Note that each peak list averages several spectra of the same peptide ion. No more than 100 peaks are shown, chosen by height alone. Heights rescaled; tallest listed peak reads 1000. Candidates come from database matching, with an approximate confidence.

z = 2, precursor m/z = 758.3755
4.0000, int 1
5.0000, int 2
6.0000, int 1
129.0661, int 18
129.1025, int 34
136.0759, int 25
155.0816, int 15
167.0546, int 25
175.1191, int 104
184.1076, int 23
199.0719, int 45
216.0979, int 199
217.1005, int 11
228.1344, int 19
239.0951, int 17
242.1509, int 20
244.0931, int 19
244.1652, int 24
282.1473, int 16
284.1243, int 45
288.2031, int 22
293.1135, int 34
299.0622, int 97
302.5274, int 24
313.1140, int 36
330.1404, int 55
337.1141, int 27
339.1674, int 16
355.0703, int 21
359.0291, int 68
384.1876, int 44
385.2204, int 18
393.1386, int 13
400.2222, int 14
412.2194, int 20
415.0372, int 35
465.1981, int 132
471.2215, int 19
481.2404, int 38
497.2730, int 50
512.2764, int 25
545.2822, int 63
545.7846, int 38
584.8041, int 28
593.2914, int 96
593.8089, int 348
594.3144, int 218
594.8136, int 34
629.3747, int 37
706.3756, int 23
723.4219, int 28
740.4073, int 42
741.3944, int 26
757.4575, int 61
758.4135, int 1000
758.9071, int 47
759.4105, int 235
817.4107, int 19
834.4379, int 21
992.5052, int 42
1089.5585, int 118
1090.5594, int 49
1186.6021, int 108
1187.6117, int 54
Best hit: TNNPPSAQIKPGEY
ID confidence: 99%
Formula: C66H102N18O23
Theoretical neutral mass: 1514.7365 Da
Matched intensity: 49%
Cleavages seen: 8 of 13
From protein: Aldehyde dehydrogenase B (aldB, P37685)
Position in protein: 2-15
Species: Escherichia coli
Fragment ions: imm Y 136.0759; int PG 155.0816; b2-NH3 199.0719; b2 216.0979; b2 isotope 217.1005; int QI 242.1509; int PPS 282.1473; int PGE 284.1243; y2-H2O 293.1135; b3-NH3 313.1140; b3 330.1404; int PSAQ 384.1876; int SAQI 400.2222; int KPGE 412.2194; y4 465.1981; int PPSAQ 481.2404; int PSAQI 497.2730; y10(2+) 545.2822; y10(2+) isotope 545.7846; y11-H2O(2+) 584.8041; y5 593.2914; y11(2+) 593.8089; y11(2+) isotope 594.3144; y11(2+) 2nd isotope 594.8136; y6 706.3756; y7-NH3 817.4107; y7 834.4379; y9 992.5052; y10 1089.5585; y10 isotope 1090.5594; y11 1186.6021; y11 isotope 1187.6117

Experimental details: The sample under study is from Escherichia coli. The peptide ions were fragmented by HCD.